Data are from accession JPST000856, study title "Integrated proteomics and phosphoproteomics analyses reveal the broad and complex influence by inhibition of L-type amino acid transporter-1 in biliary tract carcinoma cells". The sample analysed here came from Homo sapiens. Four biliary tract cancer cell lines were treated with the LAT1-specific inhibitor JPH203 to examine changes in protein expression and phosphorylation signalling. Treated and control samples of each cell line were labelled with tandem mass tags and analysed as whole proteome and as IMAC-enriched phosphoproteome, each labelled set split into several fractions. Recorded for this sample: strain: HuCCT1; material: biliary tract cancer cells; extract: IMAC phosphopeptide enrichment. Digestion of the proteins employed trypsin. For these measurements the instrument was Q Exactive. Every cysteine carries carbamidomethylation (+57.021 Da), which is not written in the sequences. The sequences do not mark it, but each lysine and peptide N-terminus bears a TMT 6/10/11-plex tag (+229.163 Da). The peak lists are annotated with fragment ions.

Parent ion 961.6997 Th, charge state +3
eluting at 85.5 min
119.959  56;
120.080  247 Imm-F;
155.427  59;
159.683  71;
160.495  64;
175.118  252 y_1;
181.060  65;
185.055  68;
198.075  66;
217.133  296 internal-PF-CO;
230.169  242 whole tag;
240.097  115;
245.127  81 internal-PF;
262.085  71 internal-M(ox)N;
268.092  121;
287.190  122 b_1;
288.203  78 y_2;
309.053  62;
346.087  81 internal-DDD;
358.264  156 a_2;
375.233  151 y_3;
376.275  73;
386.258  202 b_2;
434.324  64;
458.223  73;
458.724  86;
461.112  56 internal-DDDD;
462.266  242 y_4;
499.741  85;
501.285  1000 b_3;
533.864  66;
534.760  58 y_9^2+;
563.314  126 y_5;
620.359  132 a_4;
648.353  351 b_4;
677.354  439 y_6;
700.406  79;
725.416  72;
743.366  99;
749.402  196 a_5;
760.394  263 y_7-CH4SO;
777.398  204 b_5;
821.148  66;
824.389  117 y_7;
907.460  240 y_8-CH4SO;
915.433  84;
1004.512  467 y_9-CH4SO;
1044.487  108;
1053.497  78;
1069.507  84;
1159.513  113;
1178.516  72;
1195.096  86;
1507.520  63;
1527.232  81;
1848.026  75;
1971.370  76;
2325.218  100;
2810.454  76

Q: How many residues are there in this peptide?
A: 22 residues.

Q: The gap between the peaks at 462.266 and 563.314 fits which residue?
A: A gap of 101.048 fits threonine (T), residue mass 101.048.

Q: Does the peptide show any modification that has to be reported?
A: Yes - phosphorylation on S6, phosphorylation on S7 and oxidation on M16.

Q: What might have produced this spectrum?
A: GVDFES(ph)S(ph)EDDDDDPFM(ox)NTSSLR
Probability correct: 99%
Also possible: -

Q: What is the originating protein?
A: Double-strand break repair protein MRE11 (MRE11, P49959), residues 683 to 704.

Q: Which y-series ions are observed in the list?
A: y1, y2, y3, y4, y5, y6, y7 and y9.

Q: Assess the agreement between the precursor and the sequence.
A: Against the calculated m/z of 961.6979, the error is +1.9 ppm.